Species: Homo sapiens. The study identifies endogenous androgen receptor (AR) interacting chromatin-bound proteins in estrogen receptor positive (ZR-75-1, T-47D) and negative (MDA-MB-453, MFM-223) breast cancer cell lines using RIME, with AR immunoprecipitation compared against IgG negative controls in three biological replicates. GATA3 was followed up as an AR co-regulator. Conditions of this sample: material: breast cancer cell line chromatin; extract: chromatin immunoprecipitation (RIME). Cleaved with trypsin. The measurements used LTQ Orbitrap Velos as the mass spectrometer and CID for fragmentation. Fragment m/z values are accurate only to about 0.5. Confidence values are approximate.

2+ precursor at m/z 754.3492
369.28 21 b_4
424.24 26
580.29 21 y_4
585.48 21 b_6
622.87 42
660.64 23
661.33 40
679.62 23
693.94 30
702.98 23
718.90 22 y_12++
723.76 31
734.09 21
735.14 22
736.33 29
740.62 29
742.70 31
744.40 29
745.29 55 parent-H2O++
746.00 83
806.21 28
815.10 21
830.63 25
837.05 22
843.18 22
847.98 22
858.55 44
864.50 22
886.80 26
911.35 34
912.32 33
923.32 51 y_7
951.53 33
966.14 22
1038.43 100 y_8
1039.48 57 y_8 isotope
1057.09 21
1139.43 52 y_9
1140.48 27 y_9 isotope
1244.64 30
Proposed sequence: APSLTN[Deamidated]DEVEEFR
P(correct): 99%
Modifications: deamidation on N6
Calculated mass: 1506.6838 Da
Organism: Homo sapiens
Observed mass: 1506.684 Da
Order not fixed by the main ion series: P2-L4, D7-V9, E10-R13